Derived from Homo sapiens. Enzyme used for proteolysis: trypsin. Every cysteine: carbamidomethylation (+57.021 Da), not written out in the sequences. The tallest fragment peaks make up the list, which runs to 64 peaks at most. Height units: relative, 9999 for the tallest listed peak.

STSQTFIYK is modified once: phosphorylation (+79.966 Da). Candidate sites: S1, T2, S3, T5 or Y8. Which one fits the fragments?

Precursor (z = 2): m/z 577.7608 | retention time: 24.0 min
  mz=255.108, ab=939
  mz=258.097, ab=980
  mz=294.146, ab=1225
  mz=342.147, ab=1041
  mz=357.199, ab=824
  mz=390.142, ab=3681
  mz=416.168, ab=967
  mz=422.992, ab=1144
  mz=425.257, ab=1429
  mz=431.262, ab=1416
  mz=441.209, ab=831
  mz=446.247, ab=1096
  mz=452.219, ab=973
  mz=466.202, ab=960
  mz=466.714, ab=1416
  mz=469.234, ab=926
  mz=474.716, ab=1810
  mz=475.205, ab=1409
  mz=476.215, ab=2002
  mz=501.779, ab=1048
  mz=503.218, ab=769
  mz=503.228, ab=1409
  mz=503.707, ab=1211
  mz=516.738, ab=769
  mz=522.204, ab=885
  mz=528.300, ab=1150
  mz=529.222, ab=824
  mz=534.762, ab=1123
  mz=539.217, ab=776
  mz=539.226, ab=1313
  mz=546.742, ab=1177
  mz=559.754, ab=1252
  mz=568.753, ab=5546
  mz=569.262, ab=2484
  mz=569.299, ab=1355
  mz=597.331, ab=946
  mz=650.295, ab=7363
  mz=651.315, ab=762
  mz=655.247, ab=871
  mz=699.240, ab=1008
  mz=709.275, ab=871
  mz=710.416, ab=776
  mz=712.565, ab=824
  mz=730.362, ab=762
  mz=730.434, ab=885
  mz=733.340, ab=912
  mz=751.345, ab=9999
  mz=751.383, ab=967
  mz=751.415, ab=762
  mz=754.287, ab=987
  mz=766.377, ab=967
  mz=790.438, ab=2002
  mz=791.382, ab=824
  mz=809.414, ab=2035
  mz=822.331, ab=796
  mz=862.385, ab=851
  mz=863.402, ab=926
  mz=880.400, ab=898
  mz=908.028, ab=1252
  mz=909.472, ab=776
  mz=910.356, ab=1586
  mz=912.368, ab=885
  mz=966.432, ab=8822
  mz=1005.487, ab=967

Judged by y2 at 390.142, y3 at 503.228 and y4 at 650.295, the fit is to Y8 and not to T5. ion(s): y2 at 390.142, y4 at 650.295 and y5 at 751.345 | fits: Y8 | does not fit: S3. Y8, not T2, is consistent with y4 at 650.295, y5 at 751.345 and y7 at 966.432. It sits on Y8: STSQTFIY[Phospho]K.

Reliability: very high
Interpreted peaks: 390.142 (y2) | 503.228 (y3) | 650.295 (y4) | 751.345 (y5) | 966.432 (y7) | 474.716 (y7-H2O(2+)) | 475.205 (y7-NH3(2+)) | 568.753 (parent-H2O(2+))